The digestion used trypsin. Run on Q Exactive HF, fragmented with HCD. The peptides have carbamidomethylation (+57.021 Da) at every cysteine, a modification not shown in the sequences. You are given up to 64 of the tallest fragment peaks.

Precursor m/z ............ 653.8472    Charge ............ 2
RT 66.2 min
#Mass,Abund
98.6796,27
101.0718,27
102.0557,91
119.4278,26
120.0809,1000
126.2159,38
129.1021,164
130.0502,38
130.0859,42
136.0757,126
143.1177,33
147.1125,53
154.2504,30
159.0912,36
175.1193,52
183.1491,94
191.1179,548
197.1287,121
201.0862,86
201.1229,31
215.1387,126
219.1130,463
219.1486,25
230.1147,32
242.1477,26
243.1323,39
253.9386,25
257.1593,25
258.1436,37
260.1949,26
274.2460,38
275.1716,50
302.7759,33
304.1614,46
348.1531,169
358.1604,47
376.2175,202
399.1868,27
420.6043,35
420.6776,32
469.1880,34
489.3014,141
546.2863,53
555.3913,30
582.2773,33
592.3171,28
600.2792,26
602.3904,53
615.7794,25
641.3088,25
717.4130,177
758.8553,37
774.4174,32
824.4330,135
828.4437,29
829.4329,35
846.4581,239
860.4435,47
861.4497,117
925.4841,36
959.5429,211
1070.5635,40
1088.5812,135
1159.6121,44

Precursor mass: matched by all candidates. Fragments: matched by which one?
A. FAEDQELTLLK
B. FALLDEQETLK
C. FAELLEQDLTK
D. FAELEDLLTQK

Result: D, FAELEDLLTQK. Totals of matched b and y ions: 7 for A, 5 for B, 7 for C and 12 for D.

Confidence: very strong
Peaks accounted for: {"101.0718": "imm. Q", "102.0557": "imm. E", "120.0809": "imm. F", "129.1021": "y1-H2O", "130.0859": "y1-NH3", "147.1125": "y1", "191.1179": "a2", "197.1287": "internal LT-H2O", "201.0862": "internal AE", "215.1387": "internal LT", "219.1130": "b2", "230.1147": "internal TQ", "243.1323": "internal EL", "257.1593": "y2-H2O", "258.1436": "y2-NH3", "275.1716": "y2", "348.1531": "b3", "358.1604": "internal LED", "376.2175": "y3", "489.3014": "y4", "602.3904": "y5", "717.4130": "y6", "828.4437": "y7-H2O", "829.4329": "y7-NH3", "846.4581": "y7", "959.5429": "y8", "1070.5635": "y9-H2O", "1088.5812": "y9", "1159.6121": "y10"}